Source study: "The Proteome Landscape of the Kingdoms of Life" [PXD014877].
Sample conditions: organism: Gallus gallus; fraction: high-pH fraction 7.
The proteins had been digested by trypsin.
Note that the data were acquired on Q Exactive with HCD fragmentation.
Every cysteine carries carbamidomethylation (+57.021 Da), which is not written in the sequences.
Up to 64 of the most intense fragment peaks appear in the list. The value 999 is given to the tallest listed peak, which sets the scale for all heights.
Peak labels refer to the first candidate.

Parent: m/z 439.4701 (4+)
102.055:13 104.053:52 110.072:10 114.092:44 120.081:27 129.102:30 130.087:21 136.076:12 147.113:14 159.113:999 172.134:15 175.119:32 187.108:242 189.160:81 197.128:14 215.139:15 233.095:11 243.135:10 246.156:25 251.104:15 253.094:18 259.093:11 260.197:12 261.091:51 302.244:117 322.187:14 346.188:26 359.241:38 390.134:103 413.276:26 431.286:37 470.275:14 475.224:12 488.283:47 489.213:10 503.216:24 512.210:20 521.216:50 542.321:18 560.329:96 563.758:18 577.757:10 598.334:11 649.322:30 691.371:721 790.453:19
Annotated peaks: 102.055 is immonium E, 104.053 is immonium M, 110.072 is immonium H, 120.081 is immonium F, 175.119 is y1, 246.156 is y2, 253.094 is b2, 359.241 is y3, 470.275 is y4-H2O, 488.283 is y4, 512.210 is b9-H2O++, 521.216 is b9++, 577.757 is b10++
Sequence: DHM(+15.99)AQHFTGLLEIAR
Conf.: good
Modified residues: oxidation on M3; Chemical formula: C76H119N23O23S; Theoretical neutral mass: 1753.8570 Da; Precursor mass error: -3.2 ppm; Source protein: Transportin-3 (TNPO3, A0A8V0XRY4); Location: 534-548; Species: Gallus gallus; Stretches of unproven order: D1-H2, M3-G9